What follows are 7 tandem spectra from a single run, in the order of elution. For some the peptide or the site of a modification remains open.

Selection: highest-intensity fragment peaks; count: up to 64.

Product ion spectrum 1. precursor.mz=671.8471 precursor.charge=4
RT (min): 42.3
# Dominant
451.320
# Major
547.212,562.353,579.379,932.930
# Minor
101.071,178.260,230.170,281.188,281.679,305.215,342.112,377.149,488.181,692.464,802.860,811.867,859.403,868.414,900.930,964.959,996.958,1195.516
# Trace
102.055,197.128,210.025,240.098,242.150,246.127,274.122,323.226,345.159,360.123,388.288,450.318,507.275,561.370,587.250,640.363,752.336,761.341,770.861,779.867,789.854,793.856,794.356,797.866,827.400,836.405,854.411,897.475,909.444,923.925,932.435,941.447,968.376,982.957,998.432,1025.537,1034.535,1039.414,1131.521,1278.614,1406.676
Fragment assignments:
mz,ion
451.320,y1
579.379,y2
692.464,y3
932.435,b16 2+
996.958,b17 2+
561.370,y2-H2O
562.353,y2-NH3
281.679,y2-NH3 2+
859.403,b15-H2O 2+
923.925,b16-NH3 2+
101.071,imm(Q)
102.055,imm(E)
305.215,intact tag
Best hit: SERSSYEVEELPVTEQELQK[+304.2071] (90%)
Molecular formula: C109[13C]7H187N27[15N]2O43
Neutral mass: 2683.359 Da

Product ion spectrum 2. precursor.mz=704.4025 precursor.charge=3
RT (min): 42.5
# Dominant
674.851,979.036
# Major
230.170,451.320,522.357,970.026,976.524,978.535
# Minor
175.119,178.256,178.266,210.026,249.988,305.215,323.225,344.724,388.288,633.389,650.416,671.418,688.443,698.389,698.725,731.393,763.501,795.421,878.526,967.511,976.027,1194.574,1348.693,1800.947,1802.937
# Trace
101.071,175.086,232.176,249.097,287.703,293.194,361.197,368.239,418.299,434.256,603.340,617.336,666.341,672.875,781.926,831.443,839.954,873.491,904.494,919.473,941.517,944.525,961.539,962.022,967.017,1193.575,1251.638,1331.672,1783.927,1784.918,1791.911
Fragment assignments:
mz,ion
451.320,y1
522.357,y2
650.416,y3
763.501,y4
878.526,y5
418.299,b1
287.703,b2 2+
688.443,b3
344.724,b3 2+
617.336,b8 2+
1348.693,b9
674.851,b9 2+
731.393,b10 2+
795.421,b11 2+
633.389,y3-NH3
671.418,b3-NH3
873.491,b4-NH3
944.525,b5-NH3
1331.672,b9-NH3
666.341,b9-NH3 2+
698.389,parent-H2O 3+
698.725,parent-NH3 3+
101.071,imm(Q)
305.215,intact tag
Best hit: [+304.2071]-LRNW[+15.9949]ASGQDLQAK[+304.2071] (75%)
Neutral mass: 2110.186 Da

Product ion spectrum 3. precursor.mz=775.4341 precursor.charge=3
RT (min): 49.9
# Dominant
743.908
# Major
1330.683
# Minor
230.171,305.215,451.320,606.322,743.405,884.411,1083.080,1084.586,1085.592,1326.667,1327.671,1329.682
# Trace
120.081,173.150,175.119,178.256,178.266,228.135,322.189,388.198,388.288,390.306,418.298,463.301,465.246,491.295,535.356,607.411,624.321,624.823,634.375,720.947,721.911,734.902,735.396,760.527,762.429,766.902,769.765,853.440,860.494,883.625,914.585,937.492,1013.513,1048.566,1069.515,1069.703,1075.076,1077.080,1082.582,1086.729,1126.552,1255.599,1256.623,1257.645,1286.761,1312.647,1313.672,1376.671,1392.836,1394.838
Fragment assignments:
mz,ion
451.320,y1
883.625,y2
1069.703,y3
535.356,y3 2+
1126.552,b6
1255.599,b7
937.492,b9 2+
769.765,parent-NH3 3+
305.215,intact tag
Best hit: WDYDK[+304.2071]NEWK[+304.2071]K[+304.2071] (55%)
Neutral mass: 2323.280 Da

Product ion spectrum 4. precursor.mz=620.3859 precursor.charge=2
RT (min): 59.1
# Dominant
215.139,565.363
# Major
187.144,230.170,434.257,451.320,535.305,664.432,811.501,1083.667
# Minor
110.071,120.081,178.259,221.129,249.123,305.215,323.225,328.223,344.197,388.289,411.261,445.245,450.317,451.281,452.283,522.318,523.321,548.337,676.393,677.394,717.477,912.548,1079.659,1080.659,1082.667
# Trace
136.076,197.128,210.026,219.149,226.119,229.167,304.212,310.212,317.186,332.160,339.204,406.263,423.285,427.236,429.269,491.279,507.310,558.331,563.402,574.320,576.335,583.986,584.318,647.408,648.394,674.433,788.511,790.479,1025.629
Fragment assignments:
mz,ion
451.320,y1
565.363,y2
664.432,y3
811.501,y4
912.548,y5
1025.629,y6
215.139,b2
328.223,b3
429.269,b4
576.335,b5
548.337,y2-NH3
647.408,y3-NH3
197.128,b2-H2O
310.212,b3-H2O
411.261,b4-H2O
558.331,b5-H2O
187.144,a2
221.129,int(TF-CO)
249.123,int(TF)
120.081,imm(F)
305.215,intact tag
Best hit: TLITFVNK[+304.2071] (99%)
Molecular formula: C52[13C]7H99N11[15N]2O15
Neutral mass: 1238.757 Da

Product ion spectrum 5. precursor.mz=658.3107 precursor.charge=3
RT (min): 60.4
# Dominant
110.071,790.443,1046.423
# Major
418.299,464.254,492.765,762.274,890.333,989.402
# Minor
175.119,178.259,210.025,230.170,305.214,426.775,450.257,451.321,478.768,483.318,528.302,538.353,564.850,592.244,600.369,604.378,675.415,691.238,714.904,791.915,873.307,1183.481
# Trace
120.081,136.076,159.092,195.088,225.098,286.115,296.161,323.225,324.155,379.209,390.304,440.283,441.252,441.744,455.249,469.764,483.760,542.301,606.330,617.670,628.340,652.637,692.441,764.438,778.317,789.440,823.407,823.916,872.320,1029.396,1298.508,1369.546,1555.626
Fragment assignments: -
Best hit: no confident match
Neutral mass: 1971.910 Da

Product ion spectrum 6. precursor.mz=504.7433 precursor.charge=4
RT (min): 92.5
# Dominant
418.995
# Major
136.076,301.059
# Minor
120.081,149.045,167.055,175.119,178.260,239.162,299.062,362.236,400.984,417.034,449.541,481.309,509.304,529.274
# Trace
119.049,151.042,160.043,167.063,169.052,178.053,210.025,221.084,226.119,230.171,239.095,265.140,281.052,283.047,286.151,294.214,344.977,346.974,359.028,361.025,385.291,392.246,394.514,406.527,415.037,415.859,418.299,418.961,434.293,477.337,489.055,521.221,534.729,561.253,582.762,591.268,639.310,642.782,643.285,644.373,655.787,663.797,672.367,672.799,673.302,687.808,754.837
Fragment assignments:
mz,ion
175.119,y1
529.274,y4
265.140,y4 2+
534.729,y8 2+
591.268,y9 2+
672.799,y10 2+
362.236,b1
509.304,b2
672.367,b3
286.151,y2-H2O
663.797,y10-H2O 2+
481.309,a2
644.373,a3
120.081,imm(F)
136.076,imm(Y)
673.302,y10 2+ 13C
Best hit: [+304.2071]-GFYYLMQELPQER, carrying a calcium ion in place of two protons (+37.947 Da) at an undetermined site (90%)
Neutral mass: 2014.944 Da

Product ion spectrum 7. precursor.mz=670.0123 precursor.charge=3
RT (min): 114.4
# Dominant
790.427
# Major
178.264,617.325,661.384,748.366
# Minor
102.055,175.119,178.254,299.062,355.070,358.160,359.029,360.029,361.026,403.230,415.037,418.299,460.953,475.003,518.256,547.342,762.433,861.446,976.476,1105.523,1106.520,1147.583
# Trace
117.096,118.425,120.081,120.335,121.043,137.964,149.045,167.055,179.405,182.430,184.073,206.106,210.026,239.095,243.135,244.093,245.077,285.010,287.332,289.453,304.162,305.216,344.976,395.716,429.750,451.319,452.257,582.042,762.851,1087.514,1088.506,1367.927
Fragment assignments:
mz,ion
175.119,y1
304.162,y2
403.230,y3
518.256,y4
617.325,y5
748.366,y6
861.446,y7
976.476,y8
1105.523,y9
418.299,b1
547.342,b2
661.384,b3
790.427,b4
1147.583,b7
1087.514,y9-H2O
762.433,a4
243.135,int(EI)
244.093,int(Q[+0.9840]N)
245.077,int(ED)
358.160,int(IED)
102.055,imm(E)
305.216,intact tag
1106.520,y9 13C
Best hit: [+304.2071]-LQ[+0.9840]NEIEDLMVDVER (90%); else [+304.2071]-LQN[+0.9840]EIEDLMVDVER (5%)
Molecular formula: C79[13C]7H143N19[15N]2O31S
Neutral mass: 2007.015 Da

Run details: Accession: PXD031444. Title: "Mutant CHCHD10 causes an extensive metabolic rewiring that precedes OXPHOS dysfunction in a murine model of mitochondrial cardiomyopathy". Source organism: Mus musculus. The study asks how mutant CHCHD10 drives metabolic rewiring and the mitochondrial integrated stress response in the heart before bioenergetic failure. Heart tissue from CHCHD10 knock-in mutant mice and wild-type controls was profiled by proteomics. Experimental condition: material: heart. Enzyme used for proteolysis: trypsin. Spectra from Orbitrap Fusion Lumos, fragmentation method HCD.